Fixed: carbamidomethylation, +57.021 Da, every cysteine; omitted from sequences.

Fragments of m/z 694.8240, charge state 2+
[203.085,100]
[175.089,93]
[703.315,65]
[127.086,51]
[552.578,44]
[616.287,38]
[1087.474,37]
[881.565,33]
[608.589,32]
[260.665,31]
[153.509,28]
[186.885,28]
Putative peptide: AMVGNNVSHAM[Oxidation]NK
Est. probability: 0.90
Elemental formula: C55H93N19O19S2
Calculated mass: 1387.6337 Da
Matched intensity: 57%
Cleavages seen: 4 of 12
Stretches of unproven order: A1-M2, G4-V7, H9-K13
Marked peaks:
616.287 y5
703.315 y6
1087.474 y10
203.085 b2
175.089 a2

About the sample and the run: Sample conditions: organism: bacterioplankton community (unclassified bacteria); material: seawater, 0.2-3 µm filter fraction (free-living bacteria); setting: coastal North Sea, 1 m depth, spring phytoplankton bloom; time: sampling day 7; time of day: 9 pm (late); fraction: gel slice 20. Digested with trypsin. Setup: Q Exactive, HCD.